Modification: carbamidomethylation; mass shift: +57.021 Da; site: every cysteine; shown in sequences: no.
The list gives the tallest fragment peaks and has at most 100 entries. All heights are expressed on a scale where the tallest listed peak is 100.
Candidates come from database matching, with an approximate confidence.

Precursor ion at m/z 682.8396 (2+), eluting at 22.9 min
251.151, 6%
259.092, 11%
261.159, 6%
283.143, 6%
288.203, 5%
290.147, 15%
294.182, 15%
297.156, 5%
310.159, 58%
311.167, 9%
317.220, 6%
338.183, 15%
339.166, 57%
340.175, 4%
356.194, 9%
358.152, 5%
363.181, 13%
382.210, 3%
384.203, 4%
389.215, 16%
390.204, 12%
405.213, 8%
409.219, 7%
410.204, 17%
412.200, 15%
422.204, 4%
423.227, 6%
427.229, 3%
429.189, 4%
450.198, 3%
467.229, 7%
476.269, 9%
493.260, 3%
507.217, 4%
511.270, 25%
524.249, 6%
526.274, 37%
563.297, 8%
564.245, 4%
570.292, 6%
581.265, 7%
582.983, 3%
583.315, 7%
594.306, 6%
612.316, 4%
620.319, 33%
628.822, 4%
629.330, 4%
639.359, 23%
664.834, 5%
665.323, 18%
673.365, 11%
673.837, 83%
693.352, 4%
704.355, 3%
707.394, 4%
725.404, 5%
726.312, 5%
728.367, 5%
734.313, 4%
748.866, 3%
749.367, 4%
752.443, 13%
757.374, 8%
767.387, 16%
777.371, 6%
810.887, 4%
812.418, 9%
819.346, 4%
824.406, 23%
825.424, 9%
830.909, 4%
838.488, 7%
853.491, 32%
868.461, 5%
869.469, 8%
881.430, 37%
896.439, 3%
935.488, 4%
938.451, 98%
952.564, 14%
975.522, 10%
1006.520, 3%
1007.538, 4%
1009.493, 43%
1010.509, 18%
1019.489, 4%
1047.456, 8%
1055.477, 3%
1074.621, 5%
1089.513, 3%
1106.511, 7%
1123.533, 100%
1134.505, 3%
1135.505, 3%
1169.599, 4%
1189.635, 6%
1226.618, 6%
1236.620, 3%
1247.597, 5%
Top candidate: QINAGGGFGSIMGR - 0.99
Molecular formula: C57H93N19O18S | Monoisotopic mass: 1363.6667 Da | Precursor error: -1.5 ppm | Matched intensity: 50% | Bond coverage: 11 of 13 | Residues whose order the peaks leave open: M12-R14
Ions assigned:
- b3-H2O, 338.183
- b3-NH3, 339.166
- b3, 356.194
- y3, 363.181
- y7++, 384.203
- internal-FGSI, 405.213
- b4-H2O, 409.219
- b4-NH3, 410.204
- b4, 427.229
- b5-NH3, 467.229
- y4, 476.269
- b6-NH3, 524.249
- y5, 563.297
- b7-NH3, 581.265
- y6, 620.319
- precursor-H2O++, 673.837
- y7-H2O, 749.367
- y7, 767.387
- y8, 824.406
- y9, 881.430
- y10, 938.451
- y11, 1009.493
- y12-NH3, 1106.511
- y12, 1123.533
- y13, 1236.620

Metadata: The biological material was derived from Myxococcus xanthus. Proteolysis was carried out with trypsin. Fragmentation by HCD; spectra measured on Orbitrap Exploris 480.